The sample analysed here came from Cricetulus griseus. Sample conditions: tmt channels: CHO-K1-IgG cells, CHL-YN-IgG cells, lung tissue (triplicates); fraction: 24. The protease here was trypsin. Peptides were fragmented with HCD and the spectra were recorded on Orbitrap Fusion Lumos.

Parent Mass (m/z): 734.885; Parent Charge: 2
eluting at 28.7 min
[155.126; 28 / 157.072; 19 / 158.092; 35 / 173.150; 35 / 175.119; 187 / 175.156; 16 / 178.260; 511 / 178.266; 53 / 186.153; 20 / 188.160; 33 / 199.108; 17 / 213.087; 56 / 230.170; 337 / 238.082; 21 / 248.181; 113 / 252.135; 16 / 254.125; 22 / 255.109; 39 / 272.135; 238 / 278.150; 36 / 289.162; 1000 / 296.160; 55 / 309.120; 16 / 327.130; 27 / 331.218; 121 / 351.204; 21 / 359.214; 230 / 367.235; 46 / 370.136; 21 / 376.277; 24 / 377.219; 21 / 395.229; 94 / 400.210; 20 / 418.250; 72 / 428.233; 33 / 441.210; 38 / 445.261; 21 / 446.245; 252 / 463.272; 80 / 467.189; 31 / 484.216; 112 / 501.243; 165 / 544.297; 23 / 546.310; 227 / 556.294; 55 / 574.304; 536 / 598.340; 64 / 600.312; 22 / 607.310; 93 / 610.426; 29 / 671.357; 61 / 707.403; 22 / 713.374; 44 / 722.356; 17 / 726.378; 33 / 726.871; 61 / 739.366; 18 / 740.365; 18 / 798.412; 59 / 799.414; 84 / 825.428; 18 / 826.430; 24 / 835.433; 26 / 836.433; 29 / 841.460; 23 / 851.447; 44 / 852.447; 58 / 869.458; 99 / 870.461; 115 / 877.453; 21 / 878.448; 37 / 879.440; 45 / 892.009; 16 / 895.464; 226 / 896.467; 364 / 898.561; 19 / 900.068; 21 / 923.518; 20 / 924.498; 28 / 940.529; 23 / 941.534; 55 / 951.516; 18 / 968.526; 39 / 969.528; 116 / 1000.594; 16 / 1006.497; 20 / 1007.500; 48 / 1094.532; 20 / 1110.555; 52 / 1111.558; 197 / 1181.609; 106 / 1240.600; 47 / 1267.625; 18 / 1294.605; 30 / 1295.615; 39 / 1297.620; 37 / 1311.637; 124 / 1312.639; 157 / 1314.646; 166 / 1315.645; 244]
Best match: [+229.1629]-ESQPPTVPDNR [99%]
Monoisotopic mass: 1467.7521 Da | Explained intensity: 55% | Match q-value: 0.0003 | Observed mass: 1467.755 Da | Stretches of unproven order: P5-T6, P8-D9
Peak assignments: 158.092 is y1-17; 175.119 is y1; 199.108 is internal-PT; 213.087 is internal-PD; 230.170 is whole tag; 272.135 is y2-17; 278.150 is internal-PPT-18; 289.162 is y2; 296.160 is internal-PPT; 327.130 is internal-PDN; 331.218 is a1; 359.214 is b1; 395.229 is internal-PPTV; 418.250 is a2; 428.233 is b2-18; 446.245 is b2; 484.216 is y4-17; 501.243 is y4; 546.310 is a3; 556.294 is b3-18; 574.304 is b3; 600.312 is y5; 607.310 is internal-PPTVPD; 671.357 is b4; 726.378 is parent-17^2; 798.412 is y7; 841.460 is a6; 851.447 is b6-18; 869.458 is b6; 877.453 is y8-18; 895.464 is y8; 940.529 is a7; 968.526 is b7; 1006.497 is y9-17; 1110.555 is y10